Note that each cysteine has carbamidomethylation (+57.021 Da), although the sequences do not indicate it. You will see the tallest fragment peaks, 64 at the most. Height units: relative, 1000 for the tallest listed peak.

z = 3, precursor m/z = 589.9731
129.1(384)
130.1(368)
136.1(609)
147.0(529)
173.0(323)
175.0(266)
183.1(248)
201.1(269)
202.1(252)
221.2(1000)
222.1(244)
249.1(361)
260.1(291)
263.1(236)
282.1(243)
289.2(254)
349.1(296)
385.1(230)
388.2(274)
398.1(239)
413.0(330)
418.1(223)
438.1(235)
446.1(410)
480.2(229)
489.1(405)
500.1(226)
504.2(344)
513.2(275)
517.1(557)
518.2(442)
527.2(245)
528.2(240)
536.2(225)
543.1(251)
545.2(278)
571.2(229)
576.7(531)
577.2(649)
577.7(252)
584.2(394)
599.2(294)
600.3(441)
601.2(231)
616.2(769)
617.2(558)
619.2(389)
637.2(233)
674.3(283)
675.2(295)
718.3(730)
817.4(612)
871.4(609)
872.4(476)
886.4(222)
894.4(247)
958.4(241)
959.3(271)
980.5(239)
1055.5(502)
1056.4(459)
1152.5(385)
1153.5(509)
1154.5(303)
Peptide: VPSNFAPPSPTHFELK
Confidence: 99%
Mods: none; Precursor error: -1.0 ppm; Matched intensity: 28%; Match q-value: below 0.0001; From protein: L-glutamine synthetase (Tery_4681, Q10VS8); Position in protein: 327-342; Protein's organism: Trichodesmium erythraeum; Measured neutral mass: 1766.897 Da
Ion assignments:
129.1(384) "y1-18"
130.1(368) "?"
136.1(609) "?"
147.0(529) "y1"
173.0(323) "?"
175.0(266) "?"
183.1(248) "?"
201.1(269) "?"
202.1(252) "?"
221.2(1000) "?"
222.1(244) "?"
249.1(361) "?"
260.1(291) "y2"
263.1(236) "?"
282.1(243) "?"
289.2(254) "?"
349.1(296) "?"
385.1(230) "y10(3+)"
388.2(274) "?"
398.1(239) "b4"
413.0(330) "?"
418.1(223) "?"
438.1(235) "?"
446.1(410) "?"
480.2(229) "y8(2+)"
489.1(405) "?"
500.1(226) "?"
504.2(344) "?"
513.2(275) "?"
517.1(557) "?"
518.2(442) "?"
527.2(245) "b5-18"
528.2(240) "?"
536.2(225) "y4"
543.1(251) "?"
545.2(278) "b5"
571.2(229) "?"
576.7(531) "?"
577.2(649) "y10(2+)"
577.7(252) "?"
584.2(394) "precursor-18(3+)"
599.2(294) "b6-17"
600.3(441) "?"
601.2(231) "?"
616.2(769) "b6"
617.2(558) "?"
619.2(389) "?"
637.2(233) "?"
674.3(283) "?"
675.2(295) "?"
718.3(730) "?"
817.4(612) "?"
871.4(609) "y7"
872.4(476) "?"
886.4(222) "?"
894.4(247) "?"
958.4(241) "y8"
959.3(271) "?"
980.5(239) "?"
1055.5(502) "y9"
1056.4(459) "?"
1152.5(385) "y10"
1153.5(509) "?"
1154.5(303) "?"

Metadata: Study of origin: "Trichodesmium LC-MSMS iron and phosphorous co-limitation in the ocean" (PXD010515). Material from Trichodesmium erythraeum IMS101 was analysed. Sample conditions: strain: IMS101. Digestion protease: trypsin. Measured on Orbitrap Fusion. Fragment tolerance: 0.5 m/z.